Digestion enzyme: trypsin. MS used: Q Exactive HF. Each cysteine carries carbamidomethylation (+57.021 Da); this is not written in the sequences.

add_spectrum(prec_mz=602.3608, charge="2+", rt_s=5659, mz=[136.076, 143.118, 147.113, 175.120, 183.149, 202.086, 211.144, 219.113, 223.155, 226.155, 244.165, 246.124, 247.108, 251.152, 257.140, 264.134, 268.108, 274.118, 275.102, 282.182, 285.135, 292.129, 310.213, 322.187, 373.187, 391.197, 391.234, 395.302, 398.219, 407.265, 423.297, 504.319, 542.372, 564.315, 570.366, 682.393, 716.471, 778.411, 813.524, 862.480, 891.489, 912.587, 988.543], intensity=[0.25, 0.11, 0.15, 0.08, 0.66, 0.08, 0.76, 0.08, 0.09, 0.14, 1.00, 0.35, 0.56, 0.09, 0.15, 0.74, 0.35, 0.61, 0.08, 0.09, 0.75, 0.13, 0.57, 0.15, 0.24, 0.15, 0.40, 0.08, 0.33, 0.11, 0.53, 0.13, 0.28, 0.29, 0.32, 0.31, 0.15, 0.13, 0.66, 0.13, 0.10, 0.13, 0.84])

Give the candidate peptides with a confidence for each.
QYVPLVLFPK [99%]

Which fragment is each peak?
- 136.076: imm Y
- 147.113: y1
- 226.155: y2-H2O
- 244.165: y2
- 264.134: a2
- 274.118: b2-H2O
- 275.102: b2-NH3
- 292.129: b2
- 310.213: int(VPL)
- 373.187: b3-H2O
- 391.197: b3
- 391.234: y3
- 407.265: y7^2
- 423.297: int(PLVL)
- 504.319: y4
- 570.366: int(PLVLF)
- 682.393: b6-H2O
- 716.471: y6
- 813.524: y7
- 912.587: y8
Likely also present: FHIPLAHPLVDLEFR (3+, m/z 602.00): y1 175.120, b2 285.135, y2 322.187, b3 398.219, y4 564.315, y6 778.411, y7 891.489, y8 988.543